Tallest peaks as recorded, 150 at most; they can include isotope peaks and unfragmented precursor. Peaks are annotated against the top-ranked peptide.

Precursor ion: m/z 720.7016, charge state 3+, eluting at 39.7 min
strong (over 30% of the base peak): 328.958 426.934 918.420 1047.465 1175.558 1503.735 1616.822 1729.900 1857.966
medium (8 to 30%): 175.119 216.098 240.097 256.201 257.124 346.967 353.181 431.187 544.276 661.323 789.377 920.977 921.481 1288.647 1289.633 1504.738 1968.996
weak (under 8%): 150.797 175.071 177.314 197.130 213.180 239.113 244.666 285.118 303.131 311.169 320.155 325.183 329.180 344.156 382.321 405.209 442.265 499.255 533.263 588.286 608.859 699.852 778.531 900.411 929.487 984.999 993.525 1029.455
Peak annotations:
y1+ 175.12
y3+ 405.21
y4+ 533.26
y5+ 661.32
y6+ 789.38
y7+ 918.42
y8+ 1047.47
y9+ 1175.56
y9++ 588.29
y10+ 1288.65
y12+ 1503.74
y13+ 1616.82
y14+ 1729.90
y15+ 1857.97
y15++ 929.49
y16++ 993.53
b2+ 175.07
b3+ 303.13
b4+ 431.19
b5+ 544.28
y7-H2O+ 900.41
y8-H2O+ 1029.46
y11-H2O++ 699.85
y15-NH3++ 920.98
y16-NH3+ 1969.00
y16-NH3++ 985.00
b3-H2O+ 285.12
int. SQ 216.10
int. QQ 257.12
int. ISQ-H2O 311.17
int. ISQ 329.18
int. SQQ 344.16
int. QLIS 442.27
y15-NH3++ iso1 921.48
y12+ iso1 1504.74
Suggested sequence: SSQQLISQLKEEQQQTER, high
PTMs: none
Elemental formula: C88H150N28O35
Mass error: +0.5 ppm
Bond coverage: 14 of 17
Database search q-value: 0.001
From protein: ZZ-type domain-containing protein (GSPATT00010506001, A0CU40)
Protein positions: 158-175
Observed mass: 2159.083 Da
Order not fixed by the main ion series: S7-Q8, T16-E17

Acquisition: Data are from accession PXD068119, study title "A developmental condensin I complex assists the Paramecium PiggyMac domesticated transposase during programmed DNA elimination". Source species: Paramecium tetraurelia. The proteins underwent trypsin digestion. The peptides were measured on timsTOF Pro 2.